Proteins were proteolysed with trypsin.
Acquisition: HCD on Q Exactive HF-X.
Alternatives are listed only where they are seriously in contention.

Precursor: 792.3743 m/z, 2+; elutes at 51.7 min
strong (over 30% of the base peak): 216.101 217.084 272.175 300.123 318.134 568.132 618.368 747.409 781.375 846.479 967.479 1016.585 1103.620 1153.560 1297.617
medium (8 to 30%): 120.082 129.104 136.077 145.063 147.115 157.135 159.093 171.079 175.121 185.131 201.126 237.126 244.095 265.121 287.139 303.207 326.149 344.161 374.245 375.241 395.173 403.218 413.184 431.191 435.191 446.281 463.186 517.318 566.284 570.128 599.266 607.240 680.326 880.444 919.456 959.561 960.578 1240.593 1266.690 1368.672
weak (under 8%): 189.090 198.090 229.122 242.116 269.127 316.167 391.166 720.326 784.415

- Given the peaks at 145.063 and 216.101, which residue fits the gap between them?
  Gap of 71.038 observed, consistent with residue mass 71.037 for alanine (A).

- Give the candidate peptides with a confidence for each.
  SGAAGSWSVTNYMPR - 99%

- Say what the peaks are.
  175.12 (y1) | 272.18 (y2) | 403.22 (y3) | 566.28 (y4) | 680.33 (y5) | 781.38 (y6) | 880.44 (y7) | 967.48 (y8) | 1153.56 (y9) | 1240.59 (y10) | 1297.62 (y11) | 145.06 (b2) | 216.10 (b3) | 287.14 (b4) | 344.16 (b5) | 431.19 (b6) | 198.09 (b3-H2O) | 269.13 (b4-H2O) | 326.15 (b5-H2O) | 413.18 (b6-H2O) | 599.27 (b7-H2O) | 316.17 (a5) | 201.13 (internal VT) | 136.08 (imm(Y)) | 159.09 (imm(W))

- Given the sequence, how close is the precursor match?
  The calculated m/z is 792.3672, so the error is +9.0 ppm.